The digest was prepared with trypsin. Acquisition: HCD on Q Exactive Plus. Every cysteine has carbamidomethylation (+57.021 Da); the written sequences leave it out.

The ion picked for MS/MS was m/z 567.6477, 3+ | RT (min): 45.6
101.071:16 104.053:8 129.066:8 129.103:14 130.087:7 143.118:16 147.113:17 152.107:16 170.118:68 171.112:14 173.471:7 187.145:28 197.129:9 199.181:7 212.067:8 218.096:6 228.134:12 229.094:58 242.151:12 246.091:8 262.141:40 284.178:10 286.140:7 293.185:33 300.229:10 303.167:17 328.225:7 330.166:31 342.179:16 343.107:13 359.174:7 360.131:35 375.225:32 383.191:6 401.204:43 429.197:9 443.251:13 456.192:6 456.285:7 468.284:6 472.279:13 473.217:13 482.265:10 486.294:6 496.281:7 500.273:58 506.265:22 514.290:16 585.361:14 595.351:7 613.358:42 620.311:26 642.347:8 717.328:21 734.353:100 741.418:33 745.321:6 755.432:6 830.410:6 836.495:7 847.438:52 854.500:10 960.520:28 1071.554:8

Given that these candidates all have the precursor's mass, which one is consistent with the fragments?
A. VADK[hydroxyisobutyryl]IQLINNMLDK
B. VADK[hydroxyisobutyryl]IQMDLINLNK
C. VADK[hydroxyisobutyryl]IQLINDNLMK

Result: A, VADK[hydroxyisobutyryl]IQLINNMLDK. b and y ions matched: 14 for A, 7 for B and 11 for C.

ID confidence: 90%
Ions assigned:
y6+: 734.353
b4+: 500.273
int. NN: 229.094
y7+: 847.438
int. ADK[hydroxyisobutyryl]: 401.204
b5+: 613.358
y2+: 262.141
b6+: 741.418
y3+: 375.225
int. DK[hydroxyisobutyryl]: 330.166
y8+: 960.520
y5+: 620.311
y4+: 506.265
y6-NH3+: 717.328
y1+: 147.113
a2+: 143.118
int. ADK[hydroxyisobutyryl]I: 514.290
int. INN: 342.179
Q immonium: 101.071
a5+: 585.361
b2+: 171.112
y1-H2O+: 129.103
int. DK[hydroxyisobutyryl]I: 443.251
int. INNM: 473.217
a4+: 472.279
int. IQ: 242.151
int. IN: 228.134
int. K[hydroxyisobutyryl]I-CO: 300.229
b4-H2O+: 482.265
b7+: 854.500
y9-NH3+: 1071.554
M immonium: 104.053
int. NM: 246.091
b5-H2O+: 595.351
int. NML: 359.174
y1-NH3+: 130.087
int. K[hydroxyisobutyryl]I: 328.225
int. K[hydroxyisobutyryl]IQ: 456.285
b3+: 286.140
b7-H2O+: 836.495
int. NM-CO: 218.096
y7-NH3+: 830.410